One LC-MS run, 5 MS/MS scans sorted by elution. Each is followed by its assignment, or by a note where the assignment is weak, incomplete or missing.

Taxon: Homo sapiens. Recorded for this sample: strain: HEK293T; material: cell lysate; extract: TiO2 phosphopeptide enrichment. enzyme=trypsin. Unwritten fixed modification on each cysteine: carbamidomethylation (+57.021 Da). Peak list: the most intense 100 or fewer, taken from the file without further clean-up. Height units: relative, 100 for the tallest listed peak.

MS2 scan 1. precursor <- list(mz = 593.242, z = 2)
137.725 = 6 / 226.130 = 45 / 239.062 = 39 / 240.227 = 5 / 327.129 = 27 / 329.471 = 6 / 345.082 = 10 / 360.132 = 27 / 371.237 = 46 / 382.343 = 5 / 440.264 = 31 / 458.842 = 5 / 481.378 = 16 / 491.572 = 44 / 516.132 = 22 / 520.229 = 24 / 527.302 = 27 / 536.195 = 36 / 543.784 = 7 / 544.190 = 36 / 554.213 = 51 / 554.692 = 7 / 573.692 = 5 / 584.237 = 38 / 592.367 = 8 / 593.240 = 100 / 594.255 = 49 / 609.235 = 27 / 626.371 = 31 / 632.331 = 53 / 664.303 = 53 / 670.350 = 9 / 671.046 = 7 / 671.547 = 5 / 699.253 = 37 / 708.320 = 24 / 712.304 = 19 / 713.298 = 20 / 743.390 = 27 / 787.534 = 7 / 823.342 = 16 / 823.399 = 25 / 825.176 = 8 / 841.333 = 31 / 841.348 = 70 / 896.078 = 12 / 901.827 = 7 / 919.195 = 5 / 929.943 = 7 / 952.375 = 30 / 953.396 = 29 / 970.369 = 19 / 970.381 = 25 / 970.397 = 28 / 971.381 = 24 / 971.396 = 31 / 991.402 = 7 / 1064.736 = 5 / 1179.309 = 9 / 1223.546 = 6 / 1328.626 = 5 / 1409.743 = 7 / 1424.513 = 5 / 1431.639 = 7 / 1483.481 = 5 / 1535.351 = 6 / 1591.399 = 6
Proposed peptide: NTEESSS[+79.9663]PVR
Confidence: probable
Other possibilities: -
Explained intensity: 35%
Precursor neutral mass: 1184.469 Da
Peak assignments: 593.240 precursor^2, 841.348 y7, 371.237 y3, 584.237 precursor-H2O^2, 544.190 b5-NH3, 440.264 y4-H3PO4, 952.375 y8-H2O, 327.129 b3-H2O, 527.302 y5-H3PO4, 970.381 y8, 520.229 y4-H2O, 971.381 y8 iso1, 712.304 y6, 823.342 y7-H2O

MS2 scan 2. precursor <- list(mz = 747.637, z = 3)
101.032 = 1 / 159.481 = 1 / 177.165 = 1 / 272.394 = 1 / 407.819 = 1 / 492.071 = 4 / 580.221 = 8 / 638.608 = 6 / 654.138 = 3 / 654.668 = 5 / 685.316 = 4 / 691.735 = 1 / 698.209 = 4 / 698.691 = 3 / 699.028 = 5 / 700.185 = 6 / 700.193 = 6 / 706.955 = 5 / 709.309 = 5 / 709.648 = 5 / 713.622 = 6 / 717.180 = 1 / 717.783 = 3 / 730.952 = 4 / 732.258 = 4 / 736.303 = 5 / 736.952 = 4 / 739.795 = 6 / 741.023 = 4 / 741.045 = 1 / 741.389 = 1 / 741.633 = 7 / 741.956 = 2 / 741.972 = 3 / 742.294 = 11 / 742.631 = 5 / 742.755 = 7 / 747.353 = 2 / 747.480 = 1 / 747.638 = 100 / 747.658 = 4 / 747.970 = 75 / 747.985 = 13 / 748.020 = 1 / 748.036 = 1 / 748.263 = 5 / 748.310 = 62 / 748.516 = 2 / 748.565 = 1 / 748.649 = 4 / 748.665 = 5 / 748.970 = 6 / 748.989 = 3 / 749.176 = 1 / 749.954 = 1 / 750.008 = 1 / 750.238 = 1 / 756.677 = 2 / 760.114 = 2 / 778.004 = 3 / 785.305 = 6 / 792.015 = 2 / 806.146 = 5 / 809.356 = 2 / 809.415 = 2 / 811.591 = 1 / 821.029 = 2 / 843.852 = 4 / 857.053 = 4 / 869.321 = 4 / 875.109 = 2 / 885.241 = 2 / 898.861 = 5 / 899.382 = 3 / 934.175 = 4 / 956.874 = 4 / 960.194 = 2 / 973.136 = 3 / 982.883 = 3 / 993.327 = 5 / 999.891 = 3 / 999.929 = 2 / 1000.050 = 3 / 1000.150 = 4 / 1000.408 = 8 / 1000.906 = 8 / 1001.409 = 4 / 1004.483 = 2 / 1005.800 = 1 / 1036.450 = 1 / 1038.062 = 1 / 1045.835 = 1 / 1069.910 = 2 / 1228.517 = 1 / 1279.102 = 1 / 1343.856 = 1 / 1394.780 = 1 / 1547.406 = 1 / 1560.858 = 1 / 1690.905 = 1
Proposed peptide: NQSDINHSTSGSHY[+79.9663]ENSQR
Confidence: probable
Other possibilities: -
Explained intensity: 6%
Precursor neutral mass: 2239.889 Da
Peak assignments: 741.633 precursor-H2O^3, 785.305 y13^2, 898.861 y15^2, 869.321 b15^2, 999.891 y17^2, 741.972 precursor-H2O^3 iso1, 809.356 b7, 741.956 precursor-NH3^3, 1228.517 b12

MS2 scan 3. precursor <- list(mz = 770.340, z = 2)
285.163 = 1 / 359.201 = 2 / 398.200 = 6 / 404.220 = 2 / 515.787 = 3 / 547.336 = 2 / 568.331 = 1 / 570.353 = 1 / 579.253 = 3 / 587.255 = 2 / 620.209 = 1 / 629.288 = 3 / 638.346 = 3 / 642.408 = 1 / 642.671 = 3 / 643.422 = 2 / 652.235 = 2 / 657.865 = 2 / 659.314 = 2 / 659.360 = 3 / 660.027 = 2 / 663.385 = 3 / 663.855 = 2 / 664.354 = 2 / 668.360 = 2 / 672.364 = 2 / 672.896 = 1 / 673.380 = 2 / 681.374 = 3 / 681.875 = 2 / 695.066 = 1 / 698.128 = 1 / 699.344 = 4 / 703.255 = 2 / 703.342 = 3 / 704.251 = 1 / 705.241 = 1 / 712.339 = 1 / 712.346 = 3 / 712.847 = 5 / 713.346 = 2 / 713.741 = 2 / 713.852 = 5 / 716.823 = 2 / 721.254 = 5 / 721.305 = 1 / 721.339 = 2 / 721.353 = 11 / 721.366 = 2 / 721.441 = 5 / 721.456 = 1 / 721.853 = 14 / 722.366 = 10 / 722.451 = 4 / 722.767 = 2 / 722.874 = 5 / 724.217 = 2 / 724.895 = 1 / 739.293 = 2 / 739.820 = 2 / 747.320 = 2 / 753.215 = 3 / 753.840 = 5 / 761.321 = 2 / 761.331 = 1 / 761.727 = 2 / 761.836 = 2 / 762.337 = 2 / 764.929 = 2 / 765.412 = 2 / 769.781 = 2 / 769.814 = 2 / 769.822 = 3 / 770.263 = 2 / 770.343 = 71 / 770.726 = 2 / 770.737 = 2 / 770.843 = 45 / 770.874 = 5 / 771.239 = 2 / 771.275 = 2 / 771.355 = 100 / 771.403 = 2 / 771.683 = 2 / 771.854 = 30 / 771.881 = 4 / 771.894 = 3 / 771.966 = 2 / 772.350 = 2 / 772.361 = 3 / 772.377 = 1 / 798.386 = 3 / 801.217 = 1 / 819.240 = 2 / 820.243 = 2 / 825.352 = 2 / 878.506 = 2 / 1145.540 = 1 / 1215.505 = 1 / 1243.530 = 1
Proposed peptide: APQTSS[+79.9663]S[+79.9663]PPPVRR
Confidence: uncertain
Other possibilities: APQTS[+79.9663]SS[+79.9663]PPPVRR - outside chance; APQT[+79.9663]SSS[+79.9663]PPPVRR - outside chance
Precursor neutral mass: 1538.665 Da
Peak assignments (top candidate): 770.343 precursor^2, 770.843 precursor^2 iso1, 721.353 precursor-H3PO4^2, 398.200 b4, 721.441 y6, 721.254 b7-H3PO4, 761.836 precursor-NH3^2, 762.337 precursor-NH3^2 iso1, 819.240 b7, 652.235 b6, 820.243 b7 iso1, 801.217 b7-H2O, 1243.530 y10, 761.331 precursor-H2O^2, 1145.540 y10-H3PO4

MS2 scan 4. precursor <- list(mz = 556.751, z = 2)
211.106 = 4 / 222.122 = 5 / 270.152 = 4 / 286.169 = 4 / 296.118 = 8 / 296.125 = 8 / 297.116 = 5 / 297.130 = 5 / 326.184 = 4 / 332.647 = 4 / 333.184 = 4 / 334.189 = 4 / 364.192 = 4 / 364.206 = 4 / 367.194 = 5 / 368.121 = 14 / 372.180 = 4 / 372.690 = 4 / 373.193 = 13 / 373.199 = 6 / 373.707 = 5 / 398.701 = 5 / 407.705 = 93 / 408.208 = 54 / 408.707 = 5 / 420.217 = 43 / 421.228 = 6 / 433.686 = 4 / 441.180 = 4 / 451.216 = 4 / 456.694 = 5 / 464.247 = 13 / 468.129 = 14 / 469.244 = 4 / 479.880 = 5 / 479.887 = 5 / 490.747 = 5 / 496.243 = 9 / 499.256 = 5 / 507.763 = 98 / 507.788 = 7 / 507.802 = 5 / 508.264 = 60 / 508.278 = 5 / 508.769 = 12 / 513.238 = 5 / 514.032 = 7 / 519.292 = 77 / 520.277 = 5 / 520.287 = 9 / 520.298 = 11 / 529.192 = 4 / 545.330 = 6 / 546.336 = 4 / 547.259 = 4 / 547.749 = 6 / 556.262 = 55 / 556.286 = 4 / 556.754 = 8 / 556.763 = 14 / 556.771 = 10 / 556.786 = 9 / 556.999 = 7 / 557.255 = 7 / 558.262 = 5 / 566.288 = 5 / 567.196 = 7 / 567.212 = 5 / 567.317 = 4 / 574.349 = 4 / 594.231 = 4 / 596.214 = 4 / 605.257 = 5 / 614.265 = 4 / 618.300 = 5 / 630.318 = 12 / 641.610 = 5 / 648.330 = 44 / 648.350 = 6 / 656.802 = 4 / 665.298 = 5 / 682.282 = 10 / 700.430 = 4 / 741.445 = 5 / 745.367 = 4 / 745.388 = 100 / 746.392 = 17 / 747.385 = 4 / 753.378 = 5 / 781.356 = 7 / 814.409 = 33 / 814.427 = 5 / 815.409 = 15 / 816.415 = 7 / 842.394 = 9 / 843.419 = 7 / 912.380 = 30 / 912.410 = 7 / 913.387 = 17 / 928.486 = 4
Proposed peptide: SIS[+79.9663]PEVSASR
Confidence: secure
Other possibilities: -
Explained intensity: 65%
Precursor neutral mass: 1111.487 Da
Peak assignments: 745.388 y7, 507.763 precursor-H3PO4^2, 407.705 y8-H3PO4^2, 519.292 y5, 508.264 precursor-H3PO4^2 iso1, 408.208 y8-H3PO4^2 iso1, 648.330 y6, 420.217 y4, 814.409 y8-H3PO4, 912.380 y8, 913.387 y8 iso1, 746.392 y7 iso1, 815.409 y8-H3PO4 iso1, 368.121 b3, 464.247 y9-H3PO4^2, 373.193 y7^2, 508.769 precursor-H3PO4^2 iso2, 630.318 y6-H2O, 520.298 y5 iso1, 496.243 b5-H3PO4, 556.754 precursor^2, 816.415 y8-H3PO4 iso2, 547.749 precursor-H2O^2, 367.194 b4-H3PO4, 408.707 y8-H3PO4^2 iso2, 456.694 y8^2, 753.378 b8-H3PO4, 513.238 y9^2, 364.192 y7-H2O^2, 333.184 y3

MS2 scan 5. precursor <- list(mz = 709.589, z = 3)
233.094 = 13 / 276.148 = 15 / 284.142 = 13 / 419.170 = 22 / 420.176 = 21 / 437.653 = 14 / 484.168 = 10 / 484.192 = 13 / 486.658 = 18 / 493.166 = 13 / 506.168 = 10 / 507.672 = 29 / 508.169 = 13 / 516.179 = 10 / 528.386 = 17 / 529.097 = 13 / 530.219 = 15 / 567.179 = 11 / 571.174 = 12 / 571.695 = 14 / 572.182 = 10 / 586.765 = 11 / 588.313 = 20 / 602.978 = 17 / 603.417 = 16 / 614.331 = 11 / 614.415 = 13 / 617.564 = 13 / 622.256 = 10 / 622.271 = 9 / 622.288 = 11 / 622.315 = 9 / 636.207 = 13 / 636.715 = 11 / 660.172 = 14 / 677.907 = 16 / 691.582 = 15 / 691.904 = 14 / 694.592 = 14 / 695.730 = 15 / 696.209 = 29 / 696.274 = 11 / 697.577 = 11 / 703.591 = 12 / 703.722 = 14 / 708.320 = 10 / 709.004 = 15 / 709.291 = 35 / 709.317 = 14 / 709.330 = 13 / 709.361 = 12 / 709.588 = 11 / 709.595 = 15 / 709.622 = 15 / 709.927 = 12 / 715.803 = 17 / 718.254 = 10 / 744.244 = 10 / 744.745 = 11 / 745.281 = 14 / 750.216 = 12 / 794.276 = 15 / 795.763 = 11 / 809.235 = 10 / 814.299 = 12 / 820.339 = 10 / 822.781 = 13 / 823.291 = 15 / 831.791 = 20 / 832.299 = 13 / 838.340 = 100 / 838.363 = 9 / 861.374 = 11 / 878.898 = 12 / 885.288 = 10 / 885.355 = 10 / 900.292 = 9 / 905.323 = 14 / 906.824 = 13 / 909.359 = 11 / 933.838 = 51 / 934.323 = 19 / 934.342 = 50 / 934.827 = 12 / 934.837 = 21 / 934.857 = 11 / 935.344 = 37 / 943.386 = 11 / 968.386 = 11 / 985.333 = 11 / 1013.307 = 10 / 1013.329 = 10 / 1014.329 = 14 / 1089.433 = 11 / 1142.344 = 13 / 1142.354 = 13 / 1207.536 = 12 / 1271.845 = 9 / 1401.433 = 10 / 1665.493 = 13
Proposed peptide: EMGFGHY[+79.9663]EEEESCWEK
Confidence: secure
Other possibilities: -
Explained intensity: 34%
Precursor neutral mass: 2125.745 Da
Peak assignments: 838.340 y6, 933.838 y14^2, 934.342 y14^2 iso1, 935.344 y14^2 iso3, 934.837 y14^2 iso2, 831.791 y12^2, 823.291 y12-NH3^2, 794.276 y11-H2O^2, 905.323 y13^2, 571.695 b9-H2O^2, 636.207 b10-H2O^2, 822.781 y12-H2O^2, 484.192 y7^2, 1665.493 b13, 233.094 a2, 832.299 y12^2 iso1, 1142.354 b9-H2O, 703.591 precursor-H2O^3, 709.927 precursor^3 iso1, 709.588 precursor^3, 744.745 b12-H2O^2 iso1, 744.244 b12-H2O^2, 516.179 b8^2, 1013.329 b8-H2O, 820.339 y6-H2O, 622.271 y4